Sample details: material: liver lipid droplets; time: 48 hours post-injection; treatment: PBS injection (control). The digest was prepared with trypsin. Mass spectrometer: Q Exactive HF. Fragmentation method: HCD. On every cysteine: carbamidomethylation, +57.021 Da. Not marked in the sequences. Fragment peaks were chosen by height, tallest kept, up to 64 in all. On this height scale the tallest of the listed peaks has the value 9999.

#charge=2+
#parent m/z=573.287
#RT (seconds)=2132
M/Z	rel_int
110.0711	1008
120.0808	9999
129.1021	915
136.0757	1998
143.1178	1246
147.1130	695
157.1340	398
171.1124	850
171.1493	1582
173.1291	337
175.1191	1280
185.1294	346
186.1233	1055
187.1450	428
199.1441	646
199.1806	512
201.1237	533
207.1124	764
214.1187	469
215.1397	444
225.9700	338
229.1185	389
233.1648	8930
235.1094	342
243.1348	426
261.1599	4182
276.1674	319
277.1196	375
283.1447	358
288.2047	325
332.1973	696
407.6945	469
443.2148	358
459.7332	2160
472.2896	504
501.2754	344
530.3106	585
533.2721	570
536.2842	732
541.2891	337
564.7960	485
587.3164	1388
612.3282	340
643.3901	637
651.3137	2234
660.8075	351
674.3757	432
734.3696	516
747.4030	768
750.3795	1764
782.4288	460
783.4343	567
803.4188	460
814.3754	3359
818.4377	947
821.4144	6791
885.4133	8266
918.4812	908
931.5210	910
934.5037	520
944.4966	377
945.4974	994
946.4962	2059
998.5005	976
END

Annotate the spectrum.
imm. F	120.0808
imm. Y	136.0757
internal LA-CO	157.1340
y1+	175.1191
internal LA	185.1294
internal LT-CO	187.1450
internal AY-CO	207.1124
internal LT	215.1397
a2+	233.1648
internal AY	235.1094
b2+	261.1599
y2+	276.1674
b3+	332.1973
y6++	407.6945
y7++	443.2148
y4-CH4SO+	472.2896
y4+	536.2842
precursor-CH4SO++	541.2891
y5-CH4SO+	587.3164
y5+	651.3137
y6-CH4SO+	750.3795
y6+	814.3754
y7-CH4SO+	821.4144
y7+	885.4133
y8-CH4SO+	934.5037
y8+	998.5005

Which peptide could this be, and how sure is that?
FLAYDM[+15.9949]LTR (99%)

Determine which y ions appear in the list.
y1, y2, y4, y5, y6, y7 and y8.